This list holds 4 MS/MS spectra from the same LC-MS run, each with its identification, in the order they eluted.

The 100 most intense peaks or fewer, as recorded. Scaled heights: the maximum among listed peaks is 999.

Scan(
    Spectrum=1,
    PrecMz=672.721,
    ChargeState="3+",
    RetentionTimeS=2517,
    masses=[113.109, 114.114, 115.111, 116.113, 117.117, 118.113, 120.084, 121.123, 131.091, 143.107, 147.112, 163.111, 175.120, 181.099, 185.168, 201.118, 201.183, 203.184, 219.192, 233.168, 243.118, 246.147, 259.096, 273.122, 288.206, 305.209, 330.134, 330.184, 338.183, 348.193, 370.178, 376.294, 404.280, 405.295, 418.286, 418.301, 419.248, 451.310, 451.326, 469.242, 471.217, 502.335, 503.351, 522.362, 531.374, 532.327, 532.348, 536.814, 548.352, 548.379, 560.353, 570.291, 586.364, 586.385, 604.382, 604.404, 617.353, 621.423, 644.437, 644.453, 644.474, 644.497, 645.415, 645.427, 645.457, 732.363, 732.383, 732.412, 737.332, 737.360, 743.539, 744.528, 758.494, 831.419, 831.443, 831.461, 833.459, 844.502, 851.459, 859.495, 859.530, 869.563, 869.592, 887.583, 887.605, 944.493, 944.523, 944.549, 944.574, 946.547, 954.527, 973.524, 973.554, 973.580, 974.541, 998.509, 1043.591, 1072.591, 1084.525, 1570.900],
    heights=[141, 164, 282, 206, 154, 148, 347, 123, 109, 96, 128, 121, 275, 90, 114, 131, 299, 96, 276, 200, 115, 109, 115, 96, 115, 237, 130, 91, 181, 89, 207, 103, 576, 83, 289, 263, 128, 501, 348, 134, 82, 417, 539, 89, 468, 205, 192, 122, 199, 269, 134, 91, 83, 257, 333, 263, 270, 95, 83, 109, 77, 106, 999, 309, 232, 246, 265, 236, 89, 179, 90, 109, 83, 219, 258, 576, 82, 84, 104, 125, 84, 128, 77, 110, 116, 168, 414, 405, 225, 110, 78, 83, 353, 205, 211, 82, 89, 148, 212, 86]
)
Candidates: {"(itraq8)-VVTPTGNVLVDDLTLR": 0.99}
Modifications: an iTRAQ 8-plex tag on the N-terminus; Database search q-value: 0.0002; Neutral mass: 2015.141 Da
Ion assignments: 175.120 = y1, 288.206 = y2, 502.335 = y4, 617.353 = y5, 732.383 = y6, 831.461 = y7, 944.549 = y8, 1043.591 = y9, 404.280 = b1, 503.351 = b2, 604.404 = b3, 859.530 = b6, 973.554 = b7, 586.385 = b3-H2O, 376.294 = a1, 273.122 = int(TGN), 469.242 = int(PTGNV), 113.109 = reporter, 114.114 = reporter, 115.111 = reporter, 116.113 = reporter, 117.117 = reporter, 118.113 = reporter, 121.123 = reporter

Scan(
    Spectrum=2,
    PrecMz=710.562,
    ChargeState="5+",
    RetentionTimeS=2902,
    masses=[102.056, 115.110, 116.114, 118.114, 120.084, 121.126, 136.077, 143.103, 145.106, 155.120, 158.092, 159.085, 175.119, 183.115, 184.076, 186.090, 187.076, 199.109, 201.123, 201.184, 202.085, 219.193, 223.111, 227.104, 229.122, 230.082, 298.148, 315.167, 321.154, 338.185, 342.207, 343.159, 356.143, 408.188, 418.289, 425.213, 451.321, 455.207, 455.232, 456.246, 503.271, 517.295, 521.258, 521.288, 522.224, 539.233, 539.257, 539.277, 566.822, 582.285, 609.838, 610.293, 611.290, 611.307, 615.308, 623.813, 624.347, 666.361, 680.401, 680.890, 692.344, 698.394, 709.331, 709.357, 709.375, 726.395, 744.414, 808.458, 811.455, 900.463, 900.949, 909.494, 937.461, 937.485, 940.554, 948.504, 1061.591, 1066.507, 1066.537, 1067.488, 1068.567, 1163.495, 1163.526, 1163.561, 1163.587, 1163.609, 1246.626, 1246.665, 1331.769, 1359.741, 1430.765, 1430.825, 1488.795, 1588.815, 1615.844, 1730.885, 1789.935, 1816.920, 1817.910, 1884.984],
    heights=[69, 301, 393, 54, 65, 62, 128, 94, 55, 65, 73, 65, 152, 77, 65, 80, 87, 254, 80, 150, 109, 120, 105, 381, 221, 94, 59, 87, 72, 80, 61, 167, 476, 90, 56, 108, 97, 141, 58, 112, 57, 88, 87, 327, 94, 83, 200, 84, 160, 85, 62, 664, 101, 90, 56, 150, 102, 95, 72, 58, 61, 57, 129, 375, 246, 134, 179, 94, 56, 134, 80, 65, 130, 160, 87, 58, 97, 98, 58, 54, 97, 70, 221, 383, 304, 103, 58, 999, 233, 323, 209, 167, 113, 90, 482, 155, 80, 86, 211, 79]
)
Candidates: {"(itraq8)-TDSRPSIANLAGENSIIDNLPEEVVANSYR": 0.99}
Modifications: an iTRAQ 8-plex tag on the N-terminus; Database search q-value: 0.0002; Neutral mass: 3547.774 Da
Ion assignments: 175.119 = y1, 338.185 = y2, 425.213 = y3, 539.257 = y4, 610.293 = y5, 937.485 = y8, 1066.507 = y9, 1163.561 = y10, 582.285 = y10^2+, 521.288 = b2, 948.504 = b6, 1061.591 = b7, 566.822 = b8^2+, 1246.665 = b9, 1359.741 = b10, 1430.765 = b11, 744.414 = b12^2+, 1730.885 = b14, 1817.910 = b15, 158.092 = y1-NH3, 321.154 = y2-NH3, 408.188 = y3-NH3, 522.224 = y4-NH3, 692.344 = y6-NH3, 503.271 = b2-H2O, 900.463 = b15-H2O^2+, 900.949 = b15-NH3^2+, 1789.935 = a15, 199.109 = int(PE-CO), 201.123 = int(SI), 227.104 = int(PE), 315.167 = int(NSI), 343.159 = int(IDN), 356.143 = int(PEE), 456.246 = int(IIDN), 102.056 = immonium E, 136.077 = immonium Y, 115.110 = reporter, 116.114 = reporter, 118.114 = reporter

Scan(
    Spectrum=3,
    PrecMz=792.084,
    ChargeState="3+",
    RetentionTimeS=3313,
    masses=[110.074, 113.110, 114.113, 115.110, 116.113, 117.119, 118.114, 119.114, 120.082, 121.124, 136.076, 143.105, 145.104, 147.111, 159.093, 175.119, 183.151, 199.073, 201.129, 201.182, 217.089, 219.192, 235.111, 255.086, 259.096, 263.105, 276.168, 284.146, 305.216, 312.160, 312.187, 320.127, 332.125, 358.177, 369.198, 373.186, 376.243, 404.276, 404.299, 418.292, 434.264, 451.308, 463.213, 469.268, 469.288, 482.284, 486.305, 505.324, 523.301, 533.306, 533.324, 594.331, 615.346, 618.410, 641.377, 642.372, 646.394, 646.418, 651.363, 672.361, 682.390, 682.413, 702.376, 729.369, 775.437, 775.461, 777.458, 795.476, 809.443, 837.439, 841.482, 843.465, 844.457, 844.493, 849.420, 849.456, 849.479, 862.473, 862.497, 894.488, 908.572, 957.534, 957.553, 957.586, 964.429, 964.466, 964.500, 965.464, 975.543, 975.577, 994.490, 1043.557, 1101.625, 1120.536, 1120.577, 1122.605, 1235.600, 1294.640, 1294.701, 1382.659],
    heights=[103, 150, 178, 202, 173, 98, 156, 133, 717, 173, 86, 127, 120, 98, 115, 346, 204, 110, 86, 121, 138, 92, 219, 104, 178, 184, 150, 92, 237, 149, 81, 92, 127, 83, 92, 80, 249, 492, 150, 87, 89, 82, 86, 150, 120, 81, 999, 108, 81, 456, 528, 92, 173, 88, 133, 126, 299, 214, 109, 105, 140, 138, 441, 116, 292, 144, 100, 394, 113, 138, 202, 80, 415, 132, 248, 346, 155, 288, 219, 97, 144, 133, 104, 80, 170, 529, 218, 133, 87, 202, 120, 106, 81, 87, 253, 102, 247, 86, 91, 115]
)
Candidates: {"(itraq8)-AFAGWGTNEDLIISILGHR": 0.90}
Modifications: an iTRAQ 8-plex tag on the N-terminus; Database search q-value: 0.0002; Neutral mass: 2373.230 Da
Ion assignments: 175.119 = y1, 369.198 = y3, 482.284 = y4, 682.390 = y6, 795.476 = y7, 908.572 = y8, 862.473 = y15^2+, 376.243 = b1, 894.488 = b6, 777.458 = y7-H2O, 110.074 = immonium H, 159.093 = immonium W, 113.110 = reporter, 114.113 = reporter, 115.110 = reporter, 116.113 = reporter, 117.119 = reporter, 118.114 = reporter, 119.114 = reporter

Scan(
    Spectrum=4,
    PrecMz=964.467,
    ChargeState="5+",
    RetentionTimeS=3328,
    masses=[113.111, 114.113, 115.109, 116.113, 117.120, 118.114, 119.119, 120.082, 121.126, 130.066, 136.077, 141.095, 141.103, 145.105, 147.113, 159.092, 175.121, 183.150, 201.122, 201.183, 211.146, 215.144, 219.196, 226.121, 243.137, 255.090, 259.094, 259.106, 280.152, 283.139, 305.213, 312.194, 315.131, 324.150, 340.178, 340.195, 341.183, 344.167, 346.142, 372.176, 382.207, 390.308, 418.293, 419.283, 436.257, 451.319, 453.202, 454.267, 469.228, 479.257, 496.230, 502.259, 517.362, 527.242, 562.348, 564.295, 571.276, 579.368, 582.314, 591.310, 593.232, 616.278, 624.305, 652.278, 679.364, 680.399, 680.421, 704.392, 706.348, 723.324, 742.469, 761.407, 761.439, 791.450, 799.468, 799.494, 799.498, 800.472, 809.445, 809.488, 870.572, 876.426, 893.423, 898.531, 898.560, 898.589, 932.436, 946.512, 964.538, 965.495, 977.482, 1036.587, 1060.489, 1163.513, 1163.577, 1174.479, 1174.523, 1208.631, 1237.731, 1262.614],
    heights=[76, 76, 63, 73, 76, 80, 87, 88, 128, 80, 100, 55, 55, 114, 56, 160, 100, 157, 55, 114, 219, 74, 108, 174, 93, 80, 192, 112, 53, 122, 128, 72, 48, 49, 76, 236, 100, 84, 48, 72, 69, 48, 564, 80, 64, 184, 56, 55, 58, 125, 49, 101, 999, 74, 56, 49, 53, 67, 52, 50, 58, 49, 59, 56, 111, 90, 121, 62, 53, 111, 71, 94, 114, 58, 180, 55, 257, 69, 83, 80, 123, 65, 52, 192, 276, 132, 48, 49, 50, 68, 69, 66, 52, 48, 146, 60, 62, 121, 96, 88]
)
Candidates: {"(itraq8)-IVPQGVPLEIEFSDENPLEC(cam)ASSSQWMVYGDNIETQK(itraq8)": 0.90}
Modifications: an iTRAQ 8-plex tag on the N-terminus, carbamidomethylation on C20 and an iTRAQ 8-plex tag on K37; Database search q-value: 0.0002; Source protein: Uncharacterized protein (Ahy_B05g074259, A0A444YYC7); Species: Arachis hypogaea; Neutral mass: 4817.299 Da
Ion assignments: 451.319 = y1, 579.368 = y2, 680.421 = y3, 1036.587 = y6, 1208.631 = y8, 418.293 = b1, 517.362 = b2, 742.469 = b4, 799.498 = b5, 898.560 = b6, 1237.731 = b9, 562.348 = y2-NH3, 791.450 = y4-H2O, 283.139 = int(PQG), 372.176 = int(EIE), 382.207 = int(VPQG), 479.257 = int(PQGVP), 582.314 = int(PLEIE), 136.077 = immonium Y, 159.092 = immonium W, 305.213 = whole tag, 113.111 = reporter, 114.113 = reporter, 115.109 = reporter, 116.113 = reporter, 117.120 = reporter, 118.114 = reporter, 119.119 = reporter

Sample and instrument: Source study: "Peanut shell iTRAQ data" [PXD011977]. Organism: Arachis hypogaea. iTRAQ-labelled peptides pooled, fractionated by high-pH (pH 9.8) reversed-phase HPLC on a Prominence system, fractions analysed on a TripleTOF 5600. Proteins were proteolysed with trypsin. The peptides were measured on TripleTOF 5600.